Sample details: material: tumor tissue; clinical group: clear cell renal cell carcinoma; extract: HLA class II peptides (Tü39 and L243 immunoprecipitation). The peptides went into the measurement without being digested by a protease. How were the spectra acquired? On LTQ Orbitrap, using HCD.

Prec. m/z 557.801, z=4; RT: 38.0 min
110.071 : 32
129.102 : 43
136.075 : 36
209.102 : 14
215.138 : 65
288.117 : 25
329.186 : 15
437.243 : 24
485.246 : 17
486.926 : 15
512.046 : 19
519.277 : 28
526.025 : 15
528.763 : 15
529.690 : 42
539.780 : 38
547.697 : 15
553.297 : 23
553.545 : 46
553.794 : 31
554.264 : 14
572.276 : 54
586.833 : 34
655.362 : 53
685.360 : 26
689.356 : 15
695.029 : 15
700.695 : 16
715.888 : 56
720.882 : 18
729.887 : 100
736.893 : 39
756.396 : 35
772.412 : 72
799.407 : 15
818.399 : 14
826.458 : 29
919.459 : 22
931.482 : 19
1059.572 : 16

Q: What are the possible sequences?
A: ERAQSIAYHLKIEEQREK
Match probability: 0.99

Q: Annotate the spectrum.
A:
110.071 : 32 imm H
129.102 : 43 y1-H2O
136.075 : 36 imm Y
209.102 : 14 ?
215.138 : 65 ?
288.117 : 25 ?
329.186 : 15 ?
437.243 : 24 y10^3+
485.246 : 17 b4
486.926 : 15 ?
512.046 : 19 ?
519.277 : 28 ?
526.025 : 15 ?
528.763 : 15 b9^2+
529.690 : 42 ?
539.780 : 38 ?
547.697 : 15 ?
553.297 : 23 precursor-H2O^4+
553.545 : 46 precursor-NH3^4+
553.794 : 31 precursor-NH3^4+ 13C
554.264 : 14 b5-H2O
572.276 : 54 b5
586.833 : 34 y9^2+
655.362 : 53 y10^2+
685.360 : 26 b6
689.356 : 15 y5
695.029 : 15 ?
700.695 : 16 ?
715.888 : 56 ?
720.882 : 18 ?
729.887 : 100 ?
736.893 : 39 y11^2+
756.396 : 35 b7
772.412 : 72 y12^2+
799.407 : 15 ?
818.399 : 14 y6
826.458 : 29 ?
919.459 : 22 b8
931.482 : 19 y7
1059.572 : 16 y8

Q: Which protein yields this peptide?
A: SPARC-like protein 1 (SPARCL1, Q14515), residues 372 to 389.

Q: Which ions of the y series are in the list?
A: y5, y6, y7, y8, y9, y10, y11 and y12.

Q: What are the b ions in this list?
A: b4, b5, b6, b7, b8 and b9.

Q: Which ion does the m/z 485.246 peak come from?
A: The peak at m/z 485.246 comes from b4, that is, the first 4 residues (ERAQ), charge 1+.